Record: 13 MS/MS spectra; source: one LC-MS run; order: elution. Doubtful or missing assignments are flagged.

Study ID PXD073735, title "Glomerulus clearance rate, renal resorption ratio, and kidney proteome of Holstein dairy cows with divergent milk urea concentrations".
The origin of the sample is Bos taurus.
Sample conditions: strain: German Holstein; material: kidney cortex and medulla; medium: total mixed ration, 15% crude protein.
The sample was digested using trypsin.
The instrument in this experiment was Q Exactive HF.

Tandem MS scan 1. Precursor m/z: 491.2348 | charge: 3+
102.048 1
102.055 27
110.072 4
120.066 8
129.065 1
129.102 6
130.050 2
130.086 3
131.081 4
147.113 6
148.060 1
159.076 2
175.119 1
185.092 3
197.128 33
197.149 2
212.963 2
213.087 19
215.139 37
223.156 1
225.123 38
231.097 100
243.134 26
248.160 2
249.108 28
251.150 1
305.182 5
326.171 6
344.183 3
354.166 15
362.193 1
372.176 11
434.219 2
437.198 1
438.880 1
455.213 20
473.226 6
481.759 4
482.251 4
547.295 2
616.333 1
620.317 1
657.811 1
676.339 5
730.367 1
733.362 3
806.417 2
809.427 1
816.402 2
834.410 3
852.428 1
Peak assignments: [(147.113, "y1 +K"), (131.081, "y2(2+) +N"), (159.076, "b2 +TG"), (129.102, "y1-H2O"), (130.086, "y1-NH3"), (354.166, "y6-H2O(2+)"), (102.055, "imm E")]
First choice: TGQAPGFSYTEANK via the M+1 peak
ID confidence: 25%
Also possible: ELETLSNMTGGYR via the M+1 peak [15%]

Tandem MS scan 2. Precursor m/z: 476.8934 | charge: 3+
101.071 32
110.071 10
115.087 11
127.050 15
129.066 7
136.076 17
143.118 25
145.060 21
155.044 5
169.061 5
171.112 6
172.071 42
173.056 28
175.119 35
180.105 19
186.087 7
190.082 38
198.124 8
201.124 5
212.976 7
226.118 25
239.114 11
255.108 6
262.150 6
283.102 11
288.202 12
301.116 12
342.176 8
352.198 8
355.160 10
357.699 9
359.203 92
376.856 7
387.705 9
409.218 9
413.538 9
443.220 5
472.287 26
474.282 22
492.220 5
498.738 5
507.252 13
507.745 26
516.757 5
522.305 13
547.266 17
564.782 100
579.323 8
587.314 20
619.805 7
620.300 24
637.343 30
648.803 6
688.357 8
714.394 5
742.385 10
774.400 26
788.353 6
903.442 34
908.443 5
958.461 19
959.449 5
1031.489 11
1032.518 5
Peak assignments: [(175.119, "y1 +R"), (288.202, "y2 +L"), (474.282, "y3 +W"), (637.343, "y4 +Y"), (774.400, "y5 +H"), (387.705, "y5(2+)"), (903.442, "y6 +E"), (564.782, "y8(2+) +PQ"), (376.856, "y8(3+)"), (173.056, "b2 +N[Deamidated]G"), (301.116, "b3 +Q"), (443.220, "y6-H2O(2+)"), (507.252, "y7-H2O(2+)"), (507.745, "y7-NH3(2+)"), (619.805, "y9-H2O(2+)"), (620.300, "y9-NH3(2+)"), (648.803, "y10-NH3(2+)"), (155.044, "b2-H2O"), (283.102, "b3-H2O"), (145.060, "a2"), (186.087, "internal GQ"), (198.124, "internal QP-CO"), (226.118, "internal QP"), (355.160, "internal PQE"), (492.220, "internal PQEH"), (101.071, "imm Q"), (110.071, "imm H"), (136.076, "imm Y")]
First choice: N[Deamidated]GQPQEHYWLR
ID confidence: 90%
Also possible: NGQ[Deamidated]PQEHYWLR [5%]
Share of listed intensity explained: 52%

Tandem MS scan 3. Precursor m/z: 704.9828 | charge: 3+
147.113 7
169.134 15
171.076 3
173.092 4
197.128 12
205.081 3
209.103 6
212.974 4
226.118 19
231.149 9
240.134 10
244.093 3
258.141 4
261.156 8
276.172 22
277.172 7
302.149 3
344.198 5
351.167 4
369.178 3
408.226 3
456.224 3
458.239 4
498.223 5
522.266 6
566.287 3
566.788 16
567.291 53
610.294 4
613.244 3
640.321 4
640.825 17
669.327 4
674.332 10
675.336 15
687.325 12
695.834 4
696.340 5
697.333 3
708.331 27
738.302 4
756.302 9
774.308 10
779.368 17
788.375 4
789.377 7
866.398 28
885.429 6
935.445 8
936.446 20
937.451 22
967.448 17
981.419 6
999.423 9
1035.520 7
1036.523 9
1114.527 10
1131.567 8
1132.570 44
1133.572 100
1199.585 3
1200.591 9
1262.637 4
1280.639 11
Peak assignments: [(147.113, "y1 +K"), (261.156, "y2 +N"), (408.226, "y3 +F"), (522.266, "y4 +N"), (708.331, "y6 +GE"), (779.368, "y7 +A"), (866.398, "y8 +S"), (967.448, "y9 +T"), (1114.527, "y10 +F"), (258.141, "b2 +EK"), (774.308, "b6"), (999.423, "b8 +PQ"), (240.134, "b2-H2O"), (369.178, "b3-H2O"), (498.223, "b4-H2O"), (613.244, "b5-H2O"), (756.302, "b6-H2O"), (981.419, "b8-H2O")]
First choice: EKEEDE[Methyl]PQFTSAGENFNK
ID confidence: 85%
Share of listed intensity explained: 25%
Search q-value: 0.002

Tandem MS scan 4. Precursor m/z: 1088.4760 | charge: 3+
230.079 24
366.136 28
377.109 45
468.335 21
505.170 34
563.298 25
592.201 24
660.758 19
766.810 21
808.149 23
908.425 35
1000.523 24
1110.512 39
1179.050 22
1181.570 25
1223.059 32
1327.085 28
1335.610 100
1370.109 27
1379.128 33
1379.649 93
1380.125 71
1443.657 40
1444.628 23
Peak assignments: [(563.298, "y5"), (908.425, "y8 +TED"), (1110.512, "y10 +TT"), (1181.570, "y11 +A"), (1335.610, "y25(2+)"), (1379.128, "y26(2+) +S"), (230.079, "b2 +DN"), (377.109, "b3 +M[Oxidation]"), (505.170, "b5 +GA"), (592.201, "b6 +S"), (1327.085, "y25-NH3(2+)"), (1370.109, "y26-H2O(2+)")]
First choice: DNM[Oxidation]GASPEAQETSLGGKDEFATTTEDTVESK via the M+2 peak
ID confidence: 80%
Also possible: DNM[Oxidation]GASPEAQ[Deamidated]ETSLGGKDEFATTTEDTVESK via the M+1 peak [10%]

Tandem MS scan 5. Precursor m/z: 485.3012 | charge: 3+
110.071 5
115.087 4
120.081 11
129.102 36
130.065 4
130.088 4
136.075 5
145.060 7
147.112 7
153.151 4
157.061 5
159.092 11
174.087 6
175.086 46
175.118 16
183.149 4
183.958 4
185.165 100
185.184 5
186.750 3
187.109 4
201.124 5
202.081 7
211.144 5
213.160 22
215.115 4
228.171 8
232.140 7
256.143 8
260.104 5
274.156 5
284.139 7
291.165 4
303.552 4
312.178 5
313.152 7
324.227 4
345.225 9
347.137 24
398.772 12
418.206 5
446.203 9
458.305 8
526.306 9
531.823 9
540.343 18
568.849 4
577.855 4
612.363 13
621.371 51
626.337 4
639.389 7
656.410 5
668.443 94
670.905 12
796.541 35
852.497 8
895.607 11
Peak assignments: [(175.118, "y1 +R"), (232.140, "y2 +G"), (345.225, "y3 +I"), (458.305, "y4 +I"), (668.443, "y6 +PI"), (796.541, "y7 +K"), (398.772, "y7(2+)"), (895.607, "y8 +V"), (577.855, "y10(2+) +GW[Oxidation]"), (621.371, "y11(2+) +S"), (670.905, "y12(2+) +V"), (213.160, "b2 +LV"), (215.115, "y2-NH3"), (612.363, "y11-H2O(2+)"), (185.165, "a2"), (145.060, "internal SG"), (183.149, "internal PI-CO"), (187.109, "internal VS"), (211.144, "internal PI"), (228.171, "internal VK"), (260.104, "internal GW[Oxidation]"), (324.227, "internal PII"), (347.137, "internal SGW[Oxidation]"), (446.203, "internal VSGW[Oxidation]"), (159.092, "imm W")]
First choice: LVSGW[Oxidation]VKPIIIGR
ID confidence: 75%

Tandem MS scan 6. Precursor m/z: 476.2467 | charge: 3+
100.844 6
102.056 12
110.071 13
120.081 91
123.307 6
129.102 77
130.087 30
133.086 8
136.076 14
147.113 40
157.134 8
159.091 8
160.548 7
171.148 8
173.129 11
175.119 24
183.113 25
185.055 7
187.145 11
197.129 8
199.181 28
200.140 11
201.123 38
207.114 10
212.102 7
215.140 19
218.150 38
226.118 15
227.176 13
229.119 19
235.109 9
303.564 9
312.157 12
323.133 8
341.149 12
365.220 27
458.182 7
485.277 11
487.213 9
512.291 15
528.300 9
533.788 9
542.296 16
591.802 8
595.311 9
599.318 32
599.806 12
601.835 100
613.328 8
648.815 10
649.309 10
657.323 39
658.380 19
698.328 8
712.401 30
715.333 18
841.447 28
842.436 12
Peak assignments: [(147.113, "y1 +K"), (218.150, "y2 +A"), (365.220, "y3 +F"), (183.113, "y3(2+)"), (512.291, "y4 +F"), (599.318, "y5 +S"), (712.401, "y6 +L"), (841.447, "y7 +E"), (485.277, "y8(2+) +K"), (542.296, "y9(2+) +N"), (599.806, "y10(2+) +N[Deamidated]"), (657.323, "y11(2+) +D"), (229.119, "b2 +LD"), (458.182, "b4 +N[Deamidated]N"), (715.333, "b6 +KE"), (129.102, "y1-H2O"), (130.087, "y1-NH3"), (200.140, "y2-H2O"), (533.788, "y9-NH3(2+)"), (648.815, "y11-NH3(2+)"), (201.123, "a2"), (207.114, "internal SF-CO"), (235.109, "internal SF"), (487.213, "internal N[Deamidated]NKE"), (102.056, "imm E"), (120.081, "imm F")]
First choice: LDN[Deamidated]NKELSFFAK
ID confidence: 90%
Also possible: LDNN[Deamidated]KELSFFAK [10%]
Share of listed intensity explained: 60%
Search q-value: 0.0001

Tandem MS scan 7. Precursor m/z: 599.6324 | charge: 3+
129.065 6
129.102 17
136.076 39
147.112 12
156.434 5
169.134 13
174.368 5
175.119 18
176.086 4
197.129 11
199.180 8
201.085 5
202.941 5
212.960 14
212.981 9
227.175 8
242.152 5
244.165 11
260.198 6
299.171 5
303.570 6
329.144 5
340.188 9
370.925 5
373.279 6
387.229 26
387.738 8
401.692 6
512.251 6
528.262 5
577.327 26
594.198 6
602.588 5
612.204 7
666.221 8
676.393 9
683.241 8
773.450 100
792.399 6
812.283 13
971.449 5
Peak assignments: [(175.119, "y1 +R"), (577.327, "y5"), (676.393, "y6 +V"), (773.450, "y7 +P"), (387.229, "y7(2+)"), (612.204, "b5"), (683.241, "b6 +A"), (812.283, "b7 +E"), (594.198, "b5-H2O"), (666.221, "b6-NH3"), (169.134, "internal VP-CO"), (197.129, "internal VP"), (201.085, "internal AE"), (329.144, "internal QAE")]
First choice: QGC[Trioxidation]FQAEIVPVTTTVR
ID confidence: 35%

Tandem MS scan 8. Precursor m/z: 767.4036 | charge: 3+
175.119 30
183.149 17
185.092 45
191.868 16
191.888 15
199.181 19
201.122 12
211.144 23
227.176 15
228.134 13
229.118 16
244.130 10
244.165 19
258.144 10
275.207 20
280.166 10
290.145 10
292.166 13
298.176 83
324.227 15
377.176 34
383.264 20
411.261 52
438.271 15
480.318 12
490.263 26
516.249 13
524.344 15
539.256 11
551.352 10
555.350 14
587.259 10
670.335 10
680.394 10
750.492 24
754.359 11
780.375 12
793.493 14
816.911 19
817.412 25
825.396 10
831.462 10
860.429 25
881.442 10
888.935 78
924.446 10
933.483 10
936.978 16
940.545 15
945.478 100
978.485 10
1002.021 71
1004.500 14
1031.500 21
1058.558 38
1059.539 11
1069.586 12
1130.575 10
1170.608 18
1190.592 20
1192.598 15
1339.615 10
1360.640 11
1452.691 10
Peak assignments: [(275.207, "y2 +KK"), (438.271, "y3 +Y"), (551.352, "y4 +I"), (680.394, "y5 +E"), (793.493, "y6 +L"), (940.545, "y7 +F"), (1069.586, "y8 +E"), (816.911, "y13(2+)"), (860.429, "y14(2+) +S"), (888.935, "y15(2+) +G"), (945.478, "y16(2+) +L"), (1002.021, "y17(2+) +I"), (1058.558, "y18(2+) +I"), (185.092, "b2 +SP"), (298.176, "b3 +I"), (411.261, "b4 +I"), (524.344, "b5 +L"), (1031.500, "b10"), (1130.575, "b11 +V"), (1360.640, "b13 +TE"), (936.978, "y16-NH3(2+)"), (280.166, "b3-H2O"), (383.264, "a4"), (183.149, "internal PI-CO"), (199.181, "internal II-CO"), (201.122, "internal VT"), (211.144, "internal PI"), (227.176, "internal II"), (258.144, "internal LGS"), (292.166, "internal YK"), (324.227, "internal PII"), (817.412, "y13(2+) M+1")]
First choice: SPIILGSPEDVTEFLEIYKK plus a sodium ion in place of a proton (+21.982 Da), site not determined
ID confidence: 90%

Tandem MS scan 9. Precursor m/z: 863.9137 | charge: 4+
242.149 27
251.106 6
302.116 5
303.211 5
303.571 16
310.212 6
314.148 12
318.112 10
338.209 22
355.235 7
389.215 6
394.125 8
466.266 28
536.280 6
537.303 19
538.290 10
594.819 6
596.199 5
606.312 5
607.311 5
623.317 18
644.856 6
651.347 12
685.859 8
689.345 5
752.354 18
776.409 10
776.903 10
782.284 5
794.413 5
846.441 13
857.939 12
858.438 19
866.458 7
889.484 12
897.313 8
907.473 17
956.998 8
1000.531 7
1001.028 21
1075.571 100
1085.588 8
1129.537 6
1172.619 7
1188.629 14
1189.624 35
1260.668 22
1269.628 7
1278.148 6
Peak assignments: [(303.211, "y2 +KR"), (889.484, "y9"), (1188.629, "y12 +LGE"), (594.819, "y12(2+)"), (776.409, "y15(2+) +YTV"), (857.939, "y16(2+) +Y"), (907.473, "y17(2+) +V"), (956.998, "y18(2+) +V"), (1000.531, "y19(2+) +S"), (1085.588, "y21(2+) +GL"), (318.112, "b3 +AMD"), (596.199, "b5 +YD"), (782.284, "b6 +W"), (897.313, "b7 +D"), (242.149, "internal GAI"), (394.125, "internal DYD"), (858.438, "y16(2+) M+1"), (1001.028, "y19(2+) M+1"), (1189.624, "y12 M+1")]
First choice: AMDYDWDPEGTGLSVVYYTVLGEGSNSGAIKR via the M+2 peak
ID confidence: 90%
Share of listed intensity explained: 37%
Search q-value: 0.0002

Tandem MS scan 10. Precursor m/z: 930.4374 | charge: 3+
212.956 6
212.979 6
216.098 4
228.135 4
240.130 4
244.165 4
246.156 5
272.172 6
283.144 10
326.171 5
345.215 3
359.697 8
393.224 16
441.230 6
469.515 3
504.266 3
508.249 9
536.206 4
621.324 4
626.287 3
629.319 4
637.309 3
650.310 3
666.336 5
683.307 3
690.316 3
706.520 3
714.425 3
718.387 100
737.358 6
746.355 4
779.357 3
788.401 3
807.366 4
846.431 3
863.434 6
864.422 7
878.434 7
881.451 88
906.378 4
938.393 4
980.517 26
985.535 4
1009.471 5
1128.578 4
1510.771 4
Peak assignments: no assignments
First choice: no reliable match

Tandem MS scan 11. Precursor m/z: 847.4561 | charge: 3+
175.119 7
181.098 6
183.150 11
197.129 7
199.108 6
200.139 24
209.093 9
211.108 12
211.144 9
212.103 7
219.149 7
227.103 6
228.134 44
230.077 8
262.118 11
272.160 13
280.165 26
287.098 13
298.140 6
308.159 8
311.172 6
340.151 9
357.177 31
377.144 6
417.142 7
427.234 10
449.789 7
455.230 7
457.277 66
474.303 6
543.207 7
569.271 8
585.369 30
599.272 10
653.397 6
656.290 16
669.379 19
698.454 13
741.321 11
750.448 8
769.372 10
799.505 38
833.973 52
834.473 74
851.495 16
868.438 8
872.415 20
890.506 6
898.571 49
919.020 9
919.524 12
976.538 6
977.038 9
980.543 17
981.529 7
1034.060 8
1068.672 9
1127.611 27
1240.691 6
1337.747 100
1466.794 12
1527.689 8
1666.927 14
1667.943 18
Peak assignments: no assignments
First choice: no reliable match

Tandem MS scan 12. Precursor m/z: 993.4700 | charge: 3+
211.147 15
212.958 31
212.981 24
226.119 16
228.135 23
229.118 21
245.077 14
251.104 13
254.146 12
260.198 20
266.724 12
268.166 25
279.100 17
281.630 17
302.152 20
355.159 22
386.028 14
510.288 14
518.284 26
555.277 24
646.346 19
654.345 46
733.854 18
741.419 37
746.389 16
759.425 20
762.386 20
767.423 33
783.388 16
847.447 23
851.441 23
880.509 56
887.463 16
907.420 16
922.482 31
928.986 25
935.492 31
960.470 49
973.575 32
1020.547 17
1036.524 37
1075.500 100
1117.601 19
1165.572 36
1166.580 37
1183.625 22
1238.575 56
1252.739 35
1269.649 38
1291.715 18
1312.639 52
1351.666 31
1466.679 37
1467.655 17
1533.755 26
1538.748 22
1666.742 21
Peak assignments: [(260.198, "y2 +LK"), (518.284, "y4 +EE"), (646.346, "y5 +Q"), (759.425, "y6 +L"), (922.482, "y7 +Y"), (1036.524, "y8 +N"), (1165.572, "y9 +E"), (1312.639, "y10 +F"), (245.077, "b2 +DE"), (960.470, "b8"), (1075.500, "b9 +D"), (1238.575, "b10 +Y"), (1351.666, "b11 +I"), (1466.679, "b12 +D"), (733.854, "b12(2+)"), (1666.742, "b14 +AQ[Deamidated]"), (907.420, "b15(2+) +F"), (741.419, "y6-H2O"), (229.118, "internal ID"), (251.104, "internal SY"), (279.100, "internal DY"), (1166.580, "y9 M+1")]
First choice: DESYRPIVDYIDAQ[Deamidated]FENYLQEELK
ID confidence: 40%

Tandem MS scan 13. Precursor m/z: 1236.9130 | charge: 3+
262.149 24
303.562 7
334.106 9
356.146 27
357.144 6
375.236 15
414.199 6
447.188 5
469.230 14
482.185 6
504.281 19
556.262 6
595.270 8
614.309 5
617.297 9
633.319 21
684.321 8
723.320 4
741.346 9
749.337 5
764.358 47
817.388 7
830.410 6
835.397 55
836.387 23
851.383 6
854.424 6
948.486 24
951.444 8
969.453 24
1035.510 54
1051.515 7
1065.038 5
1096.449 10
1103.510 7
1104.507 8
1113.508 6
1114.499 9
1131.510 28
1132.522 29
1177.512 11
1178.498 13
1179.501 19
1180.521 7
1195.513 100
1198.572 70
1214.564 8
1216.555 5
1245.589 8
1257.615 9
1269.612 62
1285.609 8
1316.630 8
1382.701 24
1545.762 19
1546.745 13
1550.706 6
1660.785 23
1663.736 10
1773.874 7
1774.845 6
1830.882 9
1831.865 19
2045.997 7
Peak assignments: [(262.149, "y2 +SR"), (375.236, "y3 +I"), (504.281, "y4 +E"), (633.319, "y5 +E"), (764.358, "y6 +M"), (835.397, "y7 +A"), (948.486, "y8 +I"), (1035.510, "y9 +S"), (1198.572, "y10 +Y"), (1269.612, "y11 +A"), (1382.701, "y12 +L"), (1545.762, "y13 +Y"), (1660.785, "y14 +D"), (1773.874, "y15 +L"), (1830.882, "y16 +G"), (2045.997, "y19 +SGA"), (1257.615, "y23(2+)"), (334.106, "b3 +M[Oxidation]GE"), (447.188, "b4 +L"), (617.297, "b6 +GL"), (1096.449, "b10"), (1195.513, "b11 +V"), (1663.736, "b15"), (817.388, "y7-H2O"), (1131.510, "b11-CH4SO"), (1177.512, "b11-H2O"), (1178.498, "b11-NH3"), (356.146, "internal PEE"), (469.230, "internal PEEL"), (556.262, "internal PEELS"), (1132.522, "b11-CH4SO M+1")]
First choice: M[Oxidation]GELGLM[Dioxidation]AMNVPEELSGAGLDYLAYSIAMEEISR
ID confidence: 50%
Also possible: M[Oxidation]GELGLMAM[Dioxidation]NVPEELSGAGLDYLAYSIAMEEISR [40%]